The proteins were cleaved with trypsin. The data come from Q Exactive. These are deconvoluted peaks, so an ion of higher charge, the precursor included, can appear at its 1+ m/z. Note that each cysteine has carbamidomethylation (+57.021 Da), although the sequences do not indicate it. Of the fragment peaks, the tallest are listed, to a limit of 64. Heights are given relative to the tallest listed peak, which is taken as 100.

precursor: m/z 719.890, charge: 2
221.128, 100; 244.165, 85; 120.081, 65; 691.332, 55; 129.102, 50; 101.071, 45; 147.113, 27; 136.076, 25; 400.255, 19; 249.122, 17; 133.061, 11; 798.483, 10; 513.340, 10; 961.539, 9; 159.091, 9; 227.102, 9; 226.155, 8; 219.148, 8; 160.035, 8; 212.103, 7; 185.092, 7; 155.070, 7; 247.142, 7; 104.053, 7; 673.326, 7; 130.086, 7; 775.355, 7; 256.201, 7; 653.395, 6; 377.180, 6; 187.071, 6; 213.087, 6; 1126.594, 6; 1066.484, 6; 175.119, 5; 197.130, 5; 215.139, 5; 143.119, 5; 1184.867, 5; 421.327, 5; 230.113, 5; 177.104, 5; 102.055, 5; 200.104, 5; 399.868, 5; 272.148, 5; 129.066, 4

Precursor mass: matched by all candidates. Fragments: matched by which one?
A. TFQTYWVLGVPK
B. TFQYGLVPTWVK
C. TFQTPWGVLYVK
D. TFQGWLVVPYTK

Best fit: A

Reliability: 99%
Ion assignments: a_2 221.128, y_2 244.165, F immonium 120.081, y_1-H2O 129.102, Q immonium 101.071, y_1 147.113, Y immonium 136.076, y_4 400.255, b_2 249.122, y_7 798.483, y_5 513.340, y_8 961.539, W immonium 159.091, y_2-H2O 226.155, int. QT-H2O 212.103, y_1-NH3 130.086, b_3 377.180, int. VP 197.130, int. QT 230.113